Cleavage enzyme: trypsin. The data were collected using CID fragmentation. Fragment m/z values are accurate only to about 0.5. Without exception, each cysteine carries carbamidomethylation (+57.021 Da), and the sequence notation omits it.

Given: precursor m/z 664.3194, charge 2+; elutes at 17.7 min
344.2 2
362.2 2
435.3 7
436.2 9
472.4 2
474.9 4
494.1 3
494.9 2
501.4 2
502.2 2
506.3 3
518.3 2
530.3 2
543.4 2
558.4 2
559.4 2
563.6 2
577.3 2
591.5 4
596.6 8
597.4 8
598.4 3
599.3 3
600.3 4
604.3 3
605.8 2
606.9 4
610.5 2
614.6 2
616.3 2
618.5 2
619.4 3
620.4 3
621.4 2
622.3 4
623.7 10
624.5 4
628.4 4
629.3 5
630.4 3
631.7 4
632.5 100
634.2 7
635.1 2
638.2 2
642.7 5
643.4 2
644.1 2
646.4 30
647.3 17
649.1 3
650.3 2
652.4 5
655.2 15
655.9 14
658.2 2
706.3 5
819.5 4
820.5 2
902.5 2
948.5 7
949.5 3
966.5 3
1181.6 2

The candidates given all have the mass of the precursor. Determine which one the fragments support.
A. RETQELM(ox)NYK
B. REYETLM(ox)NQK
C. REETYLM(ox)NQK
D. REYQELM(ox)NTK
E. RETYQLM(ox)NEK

The peptide is REYQELM(ox)NTK (D). b and y ions matched in the spectrum: 3 for A, 3 for B, 3 for C, 8 for D and 3 for E.

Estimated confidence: 0.99
Interpreted peaks: y5 at 622.3, b4 at 577.3, b5 at 706.3, b6 at 819.5, b7 at 966.5, b9 at 1181.6, y3-18 at 344.2, y5-18 at 604.3, b7-18 at 948.5, precursor-18^2+ at 655.2, b6 13C at 820.5